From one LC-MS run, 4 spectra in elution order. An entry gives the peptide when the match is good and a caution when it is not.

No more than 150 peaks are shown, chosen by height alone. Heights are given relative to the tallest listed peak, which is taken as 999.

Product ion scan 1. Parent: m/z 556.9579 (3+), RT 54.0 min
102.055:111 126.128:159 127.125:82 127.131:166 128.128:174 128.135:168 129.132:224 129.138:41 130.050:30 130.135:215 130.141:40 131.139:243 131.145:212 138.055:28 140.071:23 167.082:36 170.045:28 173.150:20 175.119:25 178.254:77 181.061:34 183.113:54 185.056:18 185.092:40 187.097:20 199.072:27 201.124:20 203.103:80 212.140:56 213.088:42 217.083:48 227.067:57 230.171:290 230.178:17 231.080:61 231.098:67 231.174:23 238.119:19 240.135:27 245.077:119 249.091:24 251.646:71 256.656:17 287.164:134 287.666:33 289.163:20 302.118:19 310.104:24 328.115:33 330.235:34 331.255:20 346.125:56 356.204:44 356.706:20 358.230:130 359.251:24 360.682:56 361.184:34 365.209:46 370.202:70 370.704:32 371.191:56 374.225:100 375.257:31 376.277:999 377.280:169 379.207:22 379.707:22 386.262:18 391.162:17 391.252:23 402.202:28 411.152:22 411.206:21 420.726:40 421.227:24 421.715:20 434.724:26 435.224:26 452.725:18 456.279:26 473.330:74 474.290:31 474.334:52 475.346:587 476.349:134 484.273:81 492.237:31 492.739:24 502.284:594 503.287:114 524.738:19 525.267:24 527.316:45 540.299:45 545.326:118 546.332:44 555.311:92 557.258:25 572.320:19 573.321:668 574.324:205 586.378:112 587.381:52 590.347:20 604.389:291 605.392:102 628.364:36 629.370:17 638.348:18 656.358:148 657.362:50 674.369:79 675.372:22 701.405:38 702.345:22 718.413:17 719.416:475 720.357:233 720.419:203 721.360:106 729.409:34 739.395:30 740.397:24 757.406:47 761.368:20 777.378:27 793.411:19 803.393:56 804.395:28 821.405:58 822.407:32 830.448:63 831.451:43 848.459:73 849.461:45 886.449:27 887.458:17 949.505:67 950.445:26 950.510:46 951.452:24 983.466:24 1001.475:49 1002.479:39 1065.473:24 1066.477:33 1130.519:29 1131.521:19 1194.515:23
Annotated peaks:
376.277	y1 +K[TMT6plex]
475.346	y2 +V
604.389	y3 +E
719.416	y4 +D
848.459	y5 +E
949.505	y6 +T
358.230	b1 +[TMT6plex]-Q
720.357	b4 +QAM[Dioxidation]
821.405	b5 +T
950.445	b6 +E
1065.473	b7 +D
1194.515	b8 +E
359.251	y1-NH3
586.378	y3-H2O
701.405	y4-H2O
830.448	y5-H2O
540.299	b3-NH3
702.345	b4-H2O
803.393	b5-H2O
330.235	a1
793.411	a5
203.103	TE-CO internal
213.088	TE-H2O internal
217.083	ED-CO internal
227.067	ED-H2O internal
231.098	TE internal
245.077	ED internal
328.115	TED-H2O internal
346.125	TED internal
102.055	Imm-E
230.171	intact tag
126.128	reporter ion
127.125	reporter ion
127.131	reporter ion
128.128	reporter ion
128.135	reporter ion
129.132	reporter ion
129.138	reporter ion
130.135	reporter ion
130.141	reporter ion
131.139	reporter ion
131.145	reporter ion
377.280	y1 isotope
476.349	y2 isotope
587.381	y3-H2O isotope
605.392	y3 isotope
720.419	y4 isotope
721.360	b4 isotope
804.395	b5-H2O isotope
822.407	b5 isotope
831.451	y5-H2O isotope
849.461	y5 isotope
950.510	y6 isotope
951.452	b6 isotope
Putative peptide: [TMT6plex]-QQAM[Dioxidation]TEDEVK[TMT6plex]
Reliability: 90%
Theoretical neutral mass: 1667.8442 Da; Protein: peptidylprolyl isomerase (Dhaf_0132, B8FZB8); Measured neutral mass: 1667.852 Da

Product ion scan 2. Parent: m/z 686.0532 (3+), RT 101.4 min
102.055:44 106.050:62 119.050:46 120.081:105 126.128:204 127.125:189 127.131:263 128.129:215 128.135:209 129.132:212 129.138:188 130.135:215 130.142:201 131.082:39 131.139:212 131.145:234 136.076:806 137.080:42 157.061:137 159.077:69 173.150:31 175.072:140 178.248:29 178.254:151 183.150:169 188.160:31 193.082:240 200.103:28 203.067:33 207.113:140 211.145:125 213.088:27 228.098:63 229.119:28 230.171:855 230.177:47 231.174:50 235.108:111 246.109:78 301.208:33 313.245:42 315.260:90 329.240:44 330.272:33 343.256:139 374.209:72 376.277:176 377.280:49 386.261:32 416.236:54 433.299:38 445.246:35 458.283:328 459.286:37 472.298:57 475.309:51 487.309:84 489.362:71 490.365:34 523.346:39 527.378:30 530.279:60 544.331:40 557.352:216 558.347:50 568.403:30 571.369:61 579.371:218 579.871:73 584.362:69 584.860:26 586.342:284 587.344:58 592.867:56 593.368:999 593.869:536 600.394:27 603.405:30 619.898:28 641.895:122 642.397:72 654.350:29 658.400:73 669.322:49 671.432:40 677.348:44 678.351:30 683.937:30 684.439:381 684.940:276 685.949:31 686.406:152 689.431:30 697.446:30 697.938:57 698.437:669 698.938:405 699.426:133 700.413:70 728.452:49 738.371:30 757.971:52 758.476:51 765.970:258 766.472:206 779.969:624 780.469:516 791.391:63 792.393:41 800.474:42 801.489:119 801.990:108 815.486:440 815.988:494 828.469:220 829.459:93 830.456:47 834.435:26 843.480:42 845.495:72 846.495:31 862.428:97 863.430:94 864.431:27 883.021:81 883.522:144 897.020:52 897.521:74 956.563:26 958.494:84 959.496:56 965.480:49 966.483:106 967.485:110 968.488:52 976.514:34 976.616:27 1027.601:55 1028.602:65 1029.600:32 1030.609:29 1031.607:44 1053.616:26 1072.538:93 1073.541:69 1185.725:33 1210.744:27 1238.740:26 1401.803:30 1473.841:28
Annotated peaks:
106.050	y1 +S
193.082	y2 +S
343.256	b1 +[TMT6plex]-I
458.283	b2 +D
586.342	b3 +Q
699.426	b4 +L
828.469	b5 +E
1185.725	b6 +K[TMT6plex]
593.368	b6(2+)
641.895	b7(2+) +P
698.437	b8(2+) +I
779.969	b9(2+) +Y
815.486	b10(2+) +A
897.020	b11(2+) +Y
175.072	y2-H2O
246.109	y3-H2O
584.362	b6-H2O(2+)
689.431	b8-H2O(2+)
315.260	a1
558.347	a3
671.432	a4
800.474	a5
131.082	AS-CO internal
159.077	AS internal
183.150	PI-CO internal
207.113	YA-CO internal
211.145	PI internal
235.108	YA internal
374.209	PIY internal
445.246	PIYA internal
487.309	EK[TMT6plex] internal
568.403	K[TMT6plex]PI internal
600.394	LEK[TMT6plex] internal
697.446	LEK[TMT6plex]P internal
728.452	QLEK[TMT6plex] internal
102.055	Imm-E
136.076	Imm-Y
230.171	intact tag
126.128	reporter ion
127.125	reporter ion
127.131	reporter ion
128.129	reporter ion
128.135	reporter ion
129.132	reporter ion
129.138	reporter ion
130.135	reporter ion
130.142	reporter ion
131.139	reporter ion
131.145	reporter ion
137.080	Imm-Y isotope
231.174	intact tag isotope
459.286	b2 isotope
584.860	b6-H2O(2+) isotope
587.344	b3 isotope
593.869	b6(2+) isotope
642.397	b7(2+) isotope
698.938	b8(2+) isotope
780.469	b9(2+) isotope
815.988	b10(2+) isotope
897.521	b11(2+) isotope
Putative peptide: [TMT6plex]-IDQLEK[TMT6plex]PIYAYASS
Reliability: 99%
Theoretical neutral mass: 2055.1294 Da; Protein: Putative cell wall binding repeat 2-containing protein (Dhaf_4483, B8FWI6); Measured neutral mass: 2055.138 Da

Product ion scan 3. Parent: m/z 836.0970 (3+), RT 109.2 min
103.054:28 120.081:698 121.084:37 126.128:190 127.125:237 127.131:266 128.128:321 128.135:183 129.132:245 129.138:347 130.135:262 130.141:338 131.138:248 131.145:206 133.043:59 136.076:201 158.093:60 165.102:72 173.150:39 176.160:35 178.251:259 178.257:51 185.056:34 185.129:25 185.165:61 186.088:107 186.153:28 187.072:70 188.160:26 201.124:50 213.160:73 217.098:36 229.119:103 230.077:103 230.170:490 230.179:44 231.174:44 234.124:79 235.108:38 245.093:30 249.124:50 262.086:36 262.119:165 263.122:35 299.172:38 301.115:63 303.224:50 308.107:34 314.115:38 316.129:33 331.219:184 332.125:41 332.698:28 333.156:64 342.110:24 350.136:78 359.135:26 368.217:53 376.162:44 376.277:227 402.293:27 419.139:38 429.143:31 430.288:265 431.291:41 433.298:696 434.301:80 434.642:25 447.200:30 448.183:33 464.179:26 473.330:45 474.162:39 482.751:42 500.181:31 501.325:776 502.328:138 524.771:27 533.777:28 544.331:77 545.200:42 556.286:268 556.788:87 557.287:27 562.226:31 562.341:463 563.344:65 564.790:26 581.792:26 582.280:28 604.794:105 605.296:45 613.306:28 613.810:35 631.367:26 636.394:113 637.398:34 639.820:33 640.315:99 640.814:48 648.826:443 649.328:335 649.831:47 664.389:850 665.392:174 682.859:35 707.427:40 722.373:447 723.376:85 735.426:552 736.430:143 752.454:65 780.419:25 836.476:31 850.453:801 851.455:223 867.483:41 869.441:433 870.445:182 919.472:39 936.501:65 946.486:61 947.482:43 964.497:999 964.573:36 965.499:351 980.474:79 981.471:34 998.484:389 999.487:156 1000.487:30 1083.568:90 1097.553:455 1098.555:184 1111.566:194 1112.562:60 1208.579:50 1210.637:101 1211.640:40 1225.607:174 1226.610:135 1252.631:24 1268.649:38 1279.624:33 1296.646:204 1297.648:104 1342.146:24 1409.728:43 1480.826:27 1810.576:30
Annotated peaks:
376.277	y1 +K[TMT6plex]
433.298	y2 +G
562.341	y3 +E
722.373	y4 +C[Carbamidomethyl]
869.441	y5 +F
998.484	y6 +E
1097.553	y7 +V
1210.637	y8 +I
331.219	b1 +[TMT6plex]-T
430.288	b2 +V
501.325	b3 +A
664.389	b4 +Y
735.426	b5 +A
850.453	b6 +D
964.497	b7 +N
1111.566	b8 +F
1225.607	b9 +N
1296.646	b10 +A
1409.728	b11 +I
544.331	y3-H2O
980.474	y6-H2O
946.486	b7-H2O
1208.579	b9-NH3
1279.624	b10-NH3
303.224	a1
402.293	a2
473.330	a3
636.394	a4
707.427	a5
936.501	a7
1083.568	a8
1268.649	a10
158.093	NA-CO internal
185.129	AI internal
185.165	IV-CO internal
186.088	NA internal
187.072	AD internal
201.124	VE-CO internal
213.160	IV internal
229.119	VE internal
230.077	DN internal
234.124	NF-CO internal
235.108	AY internal
262.119	NF internal
299.172	NAI internal
301.115	ADN internal
308.107	FC[Carbamidomethyl] internal
333.156	FNA internal
350.136	YAD internal
376.162	NFN internal
447.200	NFNA internal
448.183	ADNF internal
464.179	YADN internal
120.081	Imm-F
133.043	Imm-C(cam)
136.076	Imm-Y
230.170	intact tag
126.128	reporter ion
127.125	reporter ion
127.131	reporter ion
128.128	reporter ion
128.135	reporter ion
129.132	reporter ion
129.138	reporter ion
130.135	reporter ion
130.141	reporter ion
131.138	reporter ion
131.145	reporter ion
121.084	Imm-F isotope
231.174	intact tag isotope
263.122	NF internal isotope
431.291	b2 isotope
434.301	y2 isotope
502.328	b3 isotope
563.344	y3 isotope
637.398	a4 isotope
665.392	b4 isotope
723.376	y4 isotope
736.430	b5 isotope
851.455	b6 isotope
870.445	y5 isotope
947.482	b7-H2O isotope
965.499	b7 isotope
981.471	y6-H2O isotope
999.487	y6 isotope
1000.487	y6 2nd isotope
1098.555	y7 isotope
1112.562	b8 isotope
1211.640	y8 isotope
1226.610	b9 isotope
1297.648	b10 isotope
Putative peptide: [TMT6plex]-TVAYADNFNAIVEFC[Carbamidomethyl]EGK[TMT6plex]
Reliability: 99%
Theoretical neutral mass: 2505.2616 Da; Protein: Uncharacterized protein (Dhaf_3720, B8FRH6); Measured neutral mass: 2505.269 Da

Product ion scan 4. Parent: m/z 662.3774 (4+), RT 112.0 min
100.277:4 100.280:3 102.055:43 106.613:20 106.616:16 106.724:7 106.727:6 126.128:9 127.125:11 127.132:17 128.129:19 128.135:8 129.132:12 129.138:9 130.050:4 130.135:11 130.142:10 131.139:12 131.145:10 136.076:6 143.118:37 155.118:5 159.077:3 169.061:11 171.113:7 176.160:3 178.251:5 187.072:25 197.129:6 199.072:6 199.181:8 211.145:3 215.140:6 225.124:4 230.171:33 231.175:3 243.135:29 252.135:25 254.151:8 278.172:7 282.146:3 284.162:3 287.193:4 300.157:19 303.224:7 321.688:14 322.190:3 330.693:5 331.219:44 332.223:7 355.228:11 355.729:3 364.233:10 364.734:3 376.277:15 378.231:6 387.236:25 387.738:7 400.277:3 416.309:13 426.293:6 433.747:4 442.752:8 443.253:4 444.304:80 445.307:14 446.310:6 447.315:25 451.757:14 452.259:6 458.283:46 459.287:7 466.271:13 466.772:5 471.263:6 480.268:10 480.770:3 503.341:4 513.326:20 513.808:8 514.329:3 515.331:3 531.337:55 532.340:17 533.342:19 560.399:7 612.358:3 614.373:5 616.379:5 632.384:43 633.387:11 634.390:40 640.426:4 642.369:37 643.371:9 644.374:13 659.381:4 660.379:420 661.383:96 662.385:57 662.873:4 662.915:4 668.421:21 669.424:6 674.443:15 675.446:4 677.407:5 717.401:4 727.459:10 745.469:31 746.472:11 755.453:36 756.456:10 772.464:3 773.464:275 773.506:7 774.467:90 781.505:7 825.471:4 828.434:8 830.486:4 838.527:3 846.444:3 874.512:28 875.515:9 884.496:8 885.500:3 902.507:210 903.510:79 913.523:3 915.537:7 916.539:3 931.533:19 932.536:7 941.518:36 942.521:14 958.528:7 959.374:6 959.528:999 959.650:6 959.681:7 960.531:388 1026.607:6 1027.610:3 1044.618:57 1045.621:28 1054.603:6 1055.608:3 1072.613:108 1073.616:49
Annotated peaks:
376.277	y1 +K[TMT6plex]
447.315	y2 +A
560.399	y3 +L
674.443	y4 +N
773.506	y5 +V
458.283	b1 +[TMT6plex]-K[Succinyl]
278.172	b2(2+) +P
668.421	b3 +L
781.505	b4 +I
838.527	b5 +G
640.426	a3
102.055	Imm-E
136.076	Imm-Y
230.171	intact tag
126.128	reporter ion
127.125	reporter ion
127.132	reporter ion
128.129	reporter ion
128.135	reporter ion
129.132	reporter ion
129.138	reporter ion
130.135	reporter ion
130.142	reporter ion
131.139	reporter ion
131.145	reporter ion
231.175	intact tag isotope
459.287	b1 isotope
669.424	b3 isotope
675.446	y4 isotope
Putative peptide: [TMT6plex]-K[Succinyl]PLIGSATEANYEAVVNLAK[TMT6plex]
Reliability: 40%
Alternative assignments: other, probability 60%
Measured neutral mass: 2645.480 Da

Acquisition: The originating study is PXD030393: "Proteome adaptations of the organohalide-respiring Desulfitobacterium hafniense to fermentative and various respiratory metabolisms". The biological source of the sample is Desulfitobacterium hafniense DCB-2. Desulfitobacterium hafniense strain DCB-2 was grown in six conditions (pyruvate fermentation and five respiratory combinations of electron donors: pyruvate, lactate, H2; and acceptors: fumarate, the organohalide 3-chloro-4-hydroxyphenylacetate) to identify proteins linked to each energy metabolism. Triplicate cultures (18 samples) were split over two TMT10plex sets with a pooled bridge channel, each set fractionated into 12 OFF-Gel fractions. The peptides come from proteins digested with trypsin. The mass spectrometer used was Orbitrap Fusion Lumos, with HCD as the fragmentation method.